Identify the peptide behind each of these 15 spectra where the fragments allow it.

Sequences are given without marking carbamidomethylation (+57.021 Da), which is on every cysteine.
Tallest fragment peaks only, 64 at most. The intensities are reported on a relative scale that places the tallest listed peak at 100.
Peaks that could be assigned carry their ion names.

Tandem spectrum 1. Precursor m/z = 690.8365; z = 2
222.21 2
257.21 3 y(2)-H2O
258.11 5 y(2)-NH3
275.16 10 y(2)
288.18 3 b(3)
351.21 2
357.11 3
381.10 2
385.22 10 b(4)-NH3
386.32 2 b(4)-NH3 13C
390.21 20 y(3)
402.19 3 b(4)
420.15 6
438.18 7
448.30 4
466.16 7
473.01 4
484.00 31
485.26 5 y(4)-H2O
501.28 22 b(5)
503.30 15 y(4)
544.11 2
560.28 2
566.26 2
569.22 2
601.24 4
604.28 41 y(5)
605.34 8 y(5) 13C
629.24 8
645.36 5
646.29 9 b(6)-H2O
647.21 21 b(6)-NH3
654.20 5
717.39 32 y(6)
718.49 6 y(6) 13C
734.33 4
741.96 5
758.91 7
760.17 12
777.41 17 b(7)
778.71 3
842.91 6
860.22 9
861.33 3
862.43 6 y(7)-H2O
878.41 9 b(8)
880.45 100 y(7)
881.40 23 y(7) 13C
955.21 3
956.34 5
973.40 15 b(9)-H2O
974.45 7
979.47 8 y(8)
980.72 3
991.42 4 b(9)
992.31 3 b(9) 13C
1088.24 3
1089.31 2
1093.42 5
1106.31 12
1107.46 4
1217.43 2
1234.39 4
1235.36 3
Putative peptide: N(+0.98)GDNVYLTIDQK
Probability correct: 0.80
Next best: other, probability 0.20

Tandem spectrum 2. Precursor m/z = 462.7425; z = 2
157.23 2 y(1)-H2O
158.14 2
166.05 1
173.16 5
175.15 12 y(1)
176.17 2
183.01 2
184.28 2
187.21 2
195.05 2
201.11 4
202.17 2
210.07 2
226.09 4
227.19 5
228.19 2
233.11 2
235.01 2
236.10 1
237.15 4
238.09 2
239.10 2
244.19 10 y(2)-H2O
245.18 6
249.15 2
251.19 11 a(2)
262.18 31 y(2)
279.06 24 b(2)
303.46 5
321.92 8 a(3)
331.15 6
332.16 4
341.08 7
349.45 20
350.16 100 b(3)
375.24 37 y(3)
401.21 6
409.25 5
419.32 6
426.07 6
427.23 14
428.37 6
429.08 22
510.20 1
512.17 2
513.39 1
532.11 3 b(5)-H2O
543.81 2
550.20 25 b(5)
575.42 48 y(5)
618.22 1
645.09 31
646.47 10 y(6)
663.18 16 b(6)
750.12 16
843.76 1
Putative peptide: (+27.99)-SYAISLSR
Probability correct: 0.90
Mass error: -0.9 ppm | Stretches of unproven order: S1-Y2, I4-S5

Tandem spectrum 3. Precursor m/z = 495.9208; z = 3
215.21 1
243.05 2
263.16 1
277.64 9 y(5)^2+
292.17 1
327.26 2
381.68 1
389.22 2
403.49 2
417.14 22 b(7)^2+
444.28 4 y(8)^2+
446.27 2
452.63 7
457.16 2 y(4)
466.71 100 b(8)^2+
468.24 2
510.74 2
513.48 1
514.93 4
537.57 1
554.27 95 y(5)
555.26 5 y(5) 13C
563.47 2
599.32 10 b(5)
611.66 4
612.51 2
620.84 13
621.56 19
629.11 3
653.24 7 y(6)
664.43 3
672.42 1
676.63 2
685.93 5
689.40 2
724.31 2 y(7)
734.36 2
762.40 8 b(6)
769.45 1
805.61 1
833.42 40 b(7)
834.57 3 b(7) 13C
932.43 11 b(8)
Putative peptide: REDVVYAVPGHPF
Probability correct: 0.99
Mass error: -0.4 ppm | Cleavage: one end was not made by the enzyme | Stretches of unproven order: R1-V5, G10-F13

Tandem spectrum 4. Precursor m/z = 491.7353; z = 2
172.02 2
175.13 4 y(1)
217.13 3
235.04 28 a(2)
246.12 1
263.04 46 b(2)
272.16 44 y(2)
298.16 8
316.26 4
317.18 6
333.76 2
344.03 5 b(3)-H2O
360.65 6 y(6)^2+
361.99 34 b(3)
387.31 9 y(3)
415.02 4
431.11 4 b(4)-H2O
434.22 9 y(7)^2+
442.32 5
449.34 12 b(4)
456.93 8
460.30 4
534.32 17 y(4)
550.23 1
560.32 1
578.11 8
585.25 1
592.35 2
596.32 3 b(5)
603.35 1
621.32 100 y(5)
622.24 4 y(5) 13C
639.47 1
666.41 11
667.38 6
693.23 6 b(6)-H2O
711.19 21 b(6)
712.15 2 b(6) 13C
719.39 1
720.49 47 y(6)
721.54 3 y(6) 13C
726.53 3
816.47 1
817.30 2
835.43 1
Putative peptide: DFVSFDPR
Probability correct: 0.99
Mass error: +0.5 ppm | Cleavage: one end was not made by the enzyme | Stretches of unproven order: none

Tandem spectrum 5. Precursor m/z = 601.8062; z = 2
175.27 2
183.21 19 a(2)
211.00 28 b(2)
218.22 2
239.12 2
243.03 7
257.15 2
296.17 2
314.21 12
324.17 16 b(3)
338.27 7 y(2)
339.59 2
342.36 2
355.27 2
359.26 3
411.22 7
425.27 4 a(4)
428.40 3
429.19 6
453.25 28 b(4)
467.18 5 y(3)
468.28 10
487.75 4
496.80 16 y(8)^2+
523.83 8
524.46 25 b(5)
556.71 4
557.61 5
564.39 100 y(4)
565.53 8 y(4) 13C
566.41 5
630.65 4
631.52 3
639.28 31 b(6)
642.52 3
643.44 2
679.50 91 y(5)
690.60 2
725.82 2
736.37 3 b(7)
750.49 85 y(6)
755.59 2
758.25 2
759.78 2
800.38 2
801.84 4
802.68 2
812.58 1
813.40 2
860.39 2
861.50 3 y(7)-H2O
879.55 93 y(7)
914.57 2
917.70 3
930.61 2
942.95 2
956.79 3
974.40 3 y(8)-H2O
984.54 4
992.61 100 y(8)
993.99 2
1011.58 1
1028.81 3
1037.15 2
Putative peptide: (+26.02)-ALLEADPEYR
Probability correct: 0.80
Next best: other, probability 0.20

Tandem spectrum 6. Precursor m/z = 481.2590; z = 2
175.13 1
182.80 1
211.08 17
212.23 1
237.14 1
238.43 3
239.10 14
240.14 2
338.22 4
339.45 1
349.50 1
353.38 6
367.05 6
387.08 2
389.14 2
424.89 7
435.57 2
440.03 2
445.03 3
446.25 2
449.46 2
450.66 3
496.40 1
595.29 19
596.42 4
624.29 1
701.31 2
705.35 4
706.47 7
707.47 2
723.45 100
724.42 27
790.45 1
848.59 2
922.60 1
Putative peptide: no peptide assigned

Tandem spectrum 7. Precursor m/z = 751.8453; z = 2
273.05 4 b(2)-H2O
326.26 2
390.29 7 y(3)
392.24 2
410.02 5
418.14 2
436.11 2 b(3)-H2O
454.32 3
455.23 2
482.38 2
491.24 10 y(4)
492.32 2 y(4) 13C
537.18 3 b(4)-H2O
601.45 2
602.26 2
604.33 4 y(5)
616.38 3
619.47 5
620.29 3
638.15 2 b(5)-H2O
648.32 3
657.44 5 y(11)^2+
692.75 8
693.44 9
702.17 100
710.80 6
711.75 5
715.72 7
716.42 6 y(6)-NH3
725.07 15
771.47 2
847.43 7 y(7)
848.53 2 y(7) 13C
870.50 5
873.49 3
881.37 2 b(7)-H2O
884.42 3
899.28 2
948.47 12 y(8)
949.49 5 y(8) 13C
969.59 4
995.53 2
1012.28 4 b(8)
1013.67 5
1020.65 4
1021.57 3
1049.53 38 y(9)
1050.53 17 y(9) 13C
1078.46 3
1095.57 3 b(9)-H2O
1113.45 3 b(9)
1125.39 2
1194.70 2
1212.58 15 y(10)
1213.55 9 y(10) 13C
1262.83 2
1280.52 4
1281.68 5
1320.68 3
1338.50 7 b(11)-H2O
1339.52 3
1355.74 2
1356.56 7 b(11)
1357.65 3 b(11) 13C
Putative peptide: (+42.01)-M(+15.99)TYTTNELTGWK
Probability correct: 0.80
Next best: other, probability 0.20

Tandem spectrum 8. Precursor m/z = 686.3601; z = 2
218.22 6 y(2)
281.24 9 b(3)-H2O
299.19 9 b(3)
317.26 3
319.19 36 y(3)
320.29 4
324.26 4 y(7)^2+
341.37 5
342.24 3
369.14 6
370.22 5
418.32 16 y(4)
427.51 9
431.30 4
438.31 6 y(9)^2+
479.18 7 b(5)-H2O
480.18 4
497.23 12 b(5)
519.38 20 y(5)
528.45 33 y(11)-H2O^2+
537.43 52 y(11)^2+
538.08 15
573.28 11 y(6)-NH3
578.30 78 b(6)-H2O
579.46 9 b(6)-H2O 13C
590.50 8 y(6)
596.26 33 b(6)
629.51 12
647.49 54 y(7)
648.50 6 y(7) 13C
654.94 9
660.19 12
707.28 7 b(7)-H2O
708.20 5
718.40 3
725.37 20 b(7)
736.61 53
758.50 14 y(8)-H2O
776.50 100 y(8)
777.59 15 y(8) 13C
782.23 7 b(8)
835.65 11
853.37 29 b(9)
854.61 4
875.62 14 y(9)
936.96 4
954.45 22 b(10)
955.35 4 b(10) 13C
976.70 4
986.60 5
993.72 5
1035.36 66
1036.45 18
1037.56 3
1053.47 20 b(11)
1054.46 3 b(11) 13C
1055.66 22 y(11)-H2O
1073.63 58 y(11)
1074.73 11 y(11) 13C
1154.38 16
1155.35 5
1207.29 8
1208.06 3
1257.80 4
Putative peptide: (+27.99)-VGNPTVEGATVTAK
Probability correct: 0.85
Next best: other, probability 0.15
Mass error: +1.1 ppm | Stretches of unproven order: V1-N3, P4-T5, A13-K14

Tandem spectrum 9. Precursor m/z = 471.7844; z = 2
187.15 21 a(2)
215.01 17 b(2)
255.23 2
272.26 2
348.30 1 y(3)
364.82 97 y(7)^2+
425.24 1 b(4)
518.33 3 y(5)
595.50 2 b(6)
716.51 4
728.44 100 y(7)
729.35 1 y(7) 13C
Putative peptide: TIPLGLSNK
Probability correct: 0.80
Next best: other, probability 0.20

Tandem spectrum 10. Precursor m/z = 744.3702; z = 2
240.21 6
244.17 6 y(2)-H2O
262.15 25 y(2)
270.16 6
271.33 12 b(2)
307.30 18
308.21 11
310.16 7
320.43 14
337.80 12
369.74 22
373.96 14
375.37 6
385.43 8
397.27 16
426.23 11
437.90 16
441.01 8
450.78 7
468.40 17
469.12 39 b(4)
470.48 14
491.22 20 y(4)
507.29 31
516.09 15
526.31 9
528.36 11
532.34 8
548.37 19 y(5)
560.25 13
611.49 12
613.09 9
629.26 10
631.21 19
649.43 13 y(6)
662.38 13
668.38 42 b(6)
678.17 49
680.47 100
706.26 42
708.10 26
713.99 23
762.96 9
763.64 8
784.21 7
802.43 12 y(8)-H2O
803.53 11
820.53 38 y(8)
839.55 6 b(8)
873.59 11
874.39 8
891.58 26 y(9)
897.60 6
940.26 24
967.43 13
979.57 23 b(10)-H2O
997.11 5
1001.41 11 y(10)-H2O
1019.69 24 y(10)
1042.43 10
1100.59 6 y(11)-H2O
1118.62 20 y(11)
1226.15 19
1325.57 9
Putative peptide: (+27.99)-ELVVQAGNTGTQDK
Probability correct: 0.90
Mass error: -0.3 ppm | Stretches of unproven order: E1-L2, G7-N8, T11-Q12, D13-K14

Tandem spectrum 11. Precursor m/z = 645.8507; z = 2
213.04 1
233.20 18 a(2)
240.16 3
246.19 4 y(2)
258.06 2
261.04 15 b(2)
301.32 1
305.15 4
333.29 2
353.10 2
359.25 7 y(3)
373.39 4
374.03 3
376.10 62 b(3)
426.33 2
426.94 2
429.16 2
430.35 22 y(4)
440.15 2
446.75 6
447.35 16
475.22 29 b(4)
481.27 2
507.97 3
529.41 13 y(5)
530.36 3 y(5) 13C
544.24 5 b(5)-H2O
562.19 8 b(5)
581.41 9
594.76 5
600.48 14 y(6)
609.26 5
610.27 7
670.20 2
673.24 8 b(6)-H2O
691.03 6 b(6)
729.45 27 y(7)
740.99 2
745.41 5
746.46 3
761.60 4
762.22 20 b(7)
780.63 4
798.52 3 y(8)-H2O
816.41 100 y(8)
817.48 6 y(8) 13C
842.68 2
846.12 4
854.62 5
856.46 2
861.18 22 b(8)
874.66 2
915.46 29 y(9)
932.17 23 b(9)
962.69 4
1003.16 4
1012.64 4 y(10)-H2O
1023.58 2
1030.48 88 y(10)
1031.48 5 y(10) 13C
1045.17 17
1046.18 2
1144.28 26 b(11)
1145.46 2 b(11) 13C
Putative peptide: (+26.02)-AYDVSEAVALVK
Probability correct: 0.85
Next best: other, probability 0.15
Mass error: +0.1 ppm | Stretches of unproven order: A1-Y2

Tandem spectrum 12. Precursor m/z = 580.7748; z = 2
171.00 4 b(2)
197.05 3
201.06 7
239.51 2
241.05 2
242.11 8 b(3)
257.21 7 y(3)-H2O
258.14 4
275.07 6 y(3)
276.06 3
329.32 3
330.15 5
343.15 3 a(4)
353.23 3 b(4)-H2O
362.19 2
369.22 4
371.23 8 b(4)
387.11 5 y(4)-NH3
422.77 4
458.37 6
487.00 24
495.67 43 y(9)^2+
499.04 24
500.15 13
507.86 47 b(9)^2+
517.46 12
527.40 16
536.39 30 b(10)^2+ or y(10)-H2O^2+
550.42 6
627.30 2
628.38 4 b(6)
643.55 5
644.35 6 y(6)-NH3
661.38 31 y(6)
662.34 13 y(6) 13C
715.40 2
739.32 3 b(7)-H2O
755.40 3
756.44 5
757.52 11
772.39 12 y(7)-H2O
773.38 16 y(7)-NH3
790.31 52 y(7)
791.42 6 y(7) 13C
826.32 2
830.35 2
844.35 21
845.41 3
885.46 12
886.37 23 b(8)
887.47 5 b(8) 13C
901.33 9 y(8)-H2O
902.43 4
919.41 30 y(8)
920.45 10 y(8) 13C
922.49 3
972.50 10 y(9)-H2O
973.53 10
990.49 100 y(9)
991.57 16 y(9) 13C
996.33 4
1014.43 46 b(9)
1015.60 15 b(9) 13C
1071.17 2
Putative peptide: AVAEQ(+0.98)KEEQGA
Probability correct: 0.80
Next best: AVAEQKEEQ(+0.98)GA, probability 0.15

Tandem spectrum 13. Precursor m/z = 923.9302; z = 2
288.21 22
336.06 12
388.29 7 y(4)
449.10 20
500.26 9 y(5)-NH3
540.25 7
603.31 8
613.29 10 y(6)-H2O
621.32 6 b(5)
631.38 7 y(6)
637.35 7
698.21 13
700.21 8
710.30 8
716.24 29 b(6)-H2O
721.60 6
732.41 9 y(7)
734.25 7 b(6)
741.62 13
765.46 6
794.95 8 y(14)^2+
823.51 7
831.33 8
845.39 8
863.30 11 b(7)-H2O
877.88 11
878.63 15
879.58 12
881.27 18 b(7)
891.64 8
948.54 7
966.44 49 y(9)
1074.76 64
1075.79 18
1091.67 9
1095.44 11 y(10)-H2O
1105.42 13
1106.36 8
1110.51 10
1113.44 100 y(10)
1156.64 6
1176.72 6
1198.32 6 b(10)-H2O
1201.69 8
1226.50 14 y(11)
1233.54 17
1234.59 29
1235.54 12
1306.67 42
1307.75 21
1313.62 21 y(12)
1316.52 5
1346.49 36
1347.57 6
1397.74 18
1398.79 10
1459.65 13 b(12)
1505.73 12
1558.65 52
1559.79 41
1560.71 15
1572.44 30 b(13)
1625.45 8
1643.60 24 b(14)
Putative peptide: (+42.01)-ESFQSIFSM(+15.99)TNEIAGK
Probability correct: 0.85
Next best: other, probability 0.15
Mass error: +0.2 ppm | Stretches of unproven order: E1-S2, F3-Q4, S8-M9, N11-E12, G15-K16

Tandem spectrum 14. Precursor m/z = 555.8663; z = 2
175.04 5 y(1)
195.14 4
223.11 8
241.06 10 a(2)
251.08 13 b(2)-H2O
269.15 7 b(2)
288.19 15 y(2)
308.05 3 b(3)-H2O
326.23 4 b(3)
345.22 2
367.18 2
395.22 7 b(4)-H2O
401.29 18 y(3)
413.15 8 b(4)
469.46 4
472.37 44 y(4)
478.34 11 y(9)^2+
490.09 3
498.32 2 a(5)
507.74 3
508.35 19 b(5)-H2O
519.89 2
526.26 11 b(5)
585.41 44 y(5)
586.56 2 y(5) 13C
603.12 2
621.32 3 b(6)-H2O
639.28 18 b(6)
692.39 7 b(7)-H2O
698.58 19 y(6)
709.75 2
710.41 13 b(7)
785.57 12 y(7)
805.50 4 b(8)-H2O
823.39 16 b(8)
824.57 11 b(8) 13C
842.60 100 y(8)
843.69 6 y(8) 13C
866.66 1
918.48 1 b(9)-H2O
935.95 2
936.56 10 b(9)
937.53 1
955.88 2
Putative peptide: (+42.01)-LLGSLLALIR
Probability correct: 0.85
Next best: other, probability 0.15
Mass error: +0.7 ppm | Stretches of unproven order: none

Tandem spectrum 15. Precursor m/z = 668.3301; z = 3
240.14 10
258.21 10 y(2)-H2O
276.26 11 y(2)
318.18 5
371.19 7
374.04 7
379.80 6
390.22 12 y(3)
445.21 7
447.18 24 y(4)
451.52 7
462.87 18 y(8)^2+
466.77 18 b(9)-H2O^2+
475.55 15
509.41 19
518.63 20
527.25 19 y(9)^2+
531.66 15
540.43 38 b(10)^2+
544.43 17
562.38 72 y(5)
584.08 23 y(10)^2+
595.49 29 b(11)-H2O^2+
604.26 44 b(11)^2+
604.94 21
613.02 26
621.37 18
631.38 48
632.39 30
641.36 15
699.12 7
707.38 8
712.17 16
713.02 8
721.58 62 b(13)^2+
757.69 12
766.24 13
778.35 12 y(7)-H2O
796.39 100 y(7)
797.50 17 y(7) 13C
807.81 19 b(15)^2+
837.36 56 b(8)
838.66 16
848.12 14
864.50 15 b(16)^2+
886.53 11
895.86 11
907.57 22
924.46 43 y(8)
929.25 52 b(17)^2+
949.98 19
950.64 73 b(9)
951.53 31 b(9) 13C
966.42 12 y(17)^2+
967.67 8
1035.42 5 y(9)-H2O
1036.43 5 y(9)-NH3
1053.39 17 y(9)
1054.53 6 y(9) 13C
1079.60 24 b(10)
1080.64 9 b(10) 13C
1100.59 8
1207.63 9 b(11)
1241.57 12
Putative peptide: ATEHITLAIEQFSN(+0.98)GNEK
Probability correct: 0.95
Mass error: +2.1 ppm | Stretches of unproven order: T2-A8, F12-S13

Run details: Biological source: Bacillus subtilis subsp. subtilis str. 168. enzyme=trypsin. Instrument of acquisition: Q Exactive Plus. Fragment m/z values are accurate only to about 0.5.